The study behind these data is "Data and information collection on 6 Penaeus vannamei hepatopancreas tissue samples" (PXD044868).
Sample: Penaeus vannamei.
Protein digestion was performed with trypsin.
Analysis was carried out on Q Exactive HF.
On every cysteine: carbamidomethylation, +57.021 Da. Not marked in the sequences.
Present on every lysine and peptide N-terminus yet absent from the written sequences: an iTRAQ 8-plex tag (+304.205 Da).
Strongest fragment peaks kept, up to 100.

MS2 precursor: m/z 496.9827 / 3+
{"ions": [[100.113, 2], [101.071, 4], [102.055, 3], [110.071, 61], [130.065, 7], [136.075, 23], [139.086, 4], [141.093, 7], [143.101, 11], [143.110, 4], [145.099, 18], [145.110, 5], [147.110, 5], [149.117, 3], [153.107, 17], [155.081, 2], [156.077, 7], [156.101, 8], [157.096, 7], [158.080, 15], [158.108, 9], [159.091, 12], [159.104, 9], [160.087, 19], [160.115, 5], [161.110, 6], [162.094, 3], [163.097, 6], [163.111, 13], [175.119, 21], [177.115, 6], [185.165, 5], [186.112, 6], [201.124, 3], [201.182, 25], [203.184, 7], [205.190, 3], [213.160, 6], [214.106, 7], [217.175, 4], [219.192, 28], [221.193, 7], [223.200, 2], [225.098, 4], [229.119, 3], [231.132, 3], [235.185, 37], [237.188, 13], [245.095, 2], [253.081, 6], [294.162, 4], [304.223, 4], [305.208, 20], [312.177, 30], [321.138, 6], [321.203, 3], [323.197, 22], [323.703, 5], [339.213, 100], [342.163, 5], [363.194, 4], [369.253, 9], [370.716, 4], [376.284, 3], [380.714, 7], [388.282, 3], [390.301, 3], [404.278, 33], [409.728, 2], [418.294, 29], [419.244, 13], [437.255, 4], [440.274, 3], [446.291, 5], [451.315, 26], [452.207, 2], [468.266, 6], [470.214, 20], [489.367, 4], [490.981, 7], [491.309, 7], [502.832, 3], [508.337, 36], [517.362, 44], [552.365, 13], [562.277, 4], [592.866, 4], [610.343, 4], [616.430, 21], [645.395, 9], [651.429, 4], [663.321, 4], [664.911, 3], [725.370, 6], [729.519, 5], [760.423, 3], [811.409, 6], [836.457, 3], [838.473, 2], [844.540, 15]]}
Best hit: VLVLDHGK (prob. 99%)
Mass error: -1.5 ppm; Matched intensity: 29%; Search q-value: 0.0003; From protein: ABC-type glutathione-S-conjugate transporter (C7M84_004431, A0A423TKH7); Location: 1449-1456; Observed mass: 1487.926 Da
Peaks accounted for: 110.071: immonium H, 305.208: whole tag, 323.197: y3++, 376.284: a1+, 380.714: y4++, 404.278: b1+, 437.255: y5++, 451.315: y1+, 489.367: a2+, 490.981: prec-H2O+++, 508.337: y2+, 517.362: b2+, 616.430: b3+, 645.395: y3+, 729.519: b4+, 760.423: y4+, 844.540: b5+